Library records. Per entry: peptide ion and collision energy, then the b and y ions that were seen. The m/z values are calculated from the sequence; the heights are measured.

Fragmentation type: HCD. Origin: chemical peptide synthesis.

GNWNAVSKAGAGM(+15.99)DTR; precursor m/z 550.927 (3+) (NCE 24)
add_peak(172.072, 16)(b2) add_peak(276.167, 21)(y2) add_peak(298.129, 5)(y5^2) add_peak(333.647, 5)(y6^2) add_peak(358.151, 11)(b3)
add_peak(461.724, 11)(y9^2) add_peak(505.240, 63)(y10^2) add_peak(543.231, 16)(b5) add_peak(554.774, 100)(y11^2) add_peak(590.293, 95)(y12^2)
add_peak(595.250, 21)(y5) add_peak(642.299, 5)(b6) add_peak(647.314, 100)(y13^2) add_peak(666.288, 16)(y6) add_peak(723.309, 21)(y7)
add_peak(740.354, 68)(y14^2) add_peak(794.346, 11)(y8)

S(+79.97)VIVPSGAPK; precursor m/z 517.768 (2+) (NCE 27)
add_peak(147.113, 3)(y1) add_peak(244.166, 10)(y2) add_peak(267.074, 8)(b2) add_peak(278.658, 8)(y6^2) add_peak(315.203, 1)(y3)
add_peak(328.192, 3)(y7^2) add_peak(372.224, 1)(y4) add_peak(380.158, 20)(b3) add_peak(384.734, 2)(y8^2) add_peak(459.256, 2)(y5)
add_peak(479.227, 3)(b4) add_peak(556.309, 100)(y6) add_peak(655.377, 62)(y7) add_peak(768.461, 33)(y8) add_peak(867.530, 1)(y9)

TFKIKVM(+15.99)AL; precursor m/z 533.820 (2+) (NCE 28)
add_peak(132.102, 31)(y1) add_peak(203.139, 20)(y2) add_peak(249.123, 34)(b2) add_peak(350.174, 10)(y3) add_peak(377.218, 8)(b3)
add_peak(409.762, 62)(y7^2) add_peak(432.754, 10)(b7^2) add_peak(449.243, 5)(y4) add_peak(468.273, 13)(b8^2) add_peak(483.296, 31)(y8^2)
add_peak(490.302, 17)(b4) add_peak(577.338, 25)(y5) add_peak(618.397, 6)(b5) add_peak(690.422, 64)(y6) add_peak(717.466, 9)(b6)
add_peak(818.517, 100)(y7) add_peak(864.501, 10)(b7)